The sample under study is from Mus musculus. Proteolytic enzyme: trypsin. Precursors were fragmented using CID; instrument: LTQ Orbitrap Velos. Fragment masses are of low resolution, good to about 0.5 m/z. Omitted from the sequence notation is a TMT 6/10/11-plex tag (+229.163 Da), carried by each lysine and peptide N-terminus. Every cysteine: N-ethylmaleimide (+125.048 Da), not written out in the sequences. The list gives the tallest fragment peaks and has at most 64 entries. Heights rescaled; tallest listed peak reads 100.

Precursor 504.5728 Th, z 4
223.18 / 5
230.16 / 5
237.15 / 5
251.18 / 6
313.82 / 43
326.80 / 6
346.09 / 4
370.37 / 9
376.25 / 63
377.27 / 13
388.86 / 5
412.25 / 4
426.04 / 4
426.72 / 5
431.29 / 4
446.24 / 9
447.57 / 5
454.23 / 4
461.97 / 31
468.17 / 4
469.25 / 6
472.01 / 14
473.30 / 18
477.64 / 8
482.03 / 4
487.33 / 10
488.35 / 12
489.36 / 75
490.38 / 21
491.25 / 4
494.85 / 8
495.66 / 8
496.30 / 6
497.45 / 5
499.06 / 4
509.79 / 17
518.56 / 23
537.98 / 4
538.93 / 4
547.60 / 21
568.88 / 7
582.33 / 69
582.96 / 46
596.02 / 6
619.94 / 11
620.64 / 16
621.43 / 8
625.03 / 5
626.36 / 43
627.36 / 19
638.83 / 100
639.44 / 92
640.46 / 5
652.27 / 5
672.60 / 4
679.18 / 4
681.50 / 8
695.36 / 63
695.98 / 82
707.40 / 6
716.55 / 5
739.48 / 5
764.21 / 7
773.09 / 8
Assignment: KDYAVQIHILK
Est. probability: 90%
Modified residues: only the fixed ones; Chemical formula: C86[13C]12H162N19[15N]3O22; Theoretical neutral mass: 2014.2548 Da; Intensity explained: 35%; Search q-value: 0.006; Protein match: Netrin-1 (Ntn1, O09118); Location: 493-503; Neutral mass: 2014.262 Da; Stretches of unproven order: K1-V5, H8-I9
Fragment matches: 370.37: y(4)++ | 376.25: y(1)+ | 377.27: y(1)+ iso1 | 489.36: y(2)+ | 490.38: y(2)+ iso1 | 518.56: b(5)++ | 547.60: b(10)+++ | 582.33: b(6)++ | 638.83: b(7)++ | 739.48: y(4)+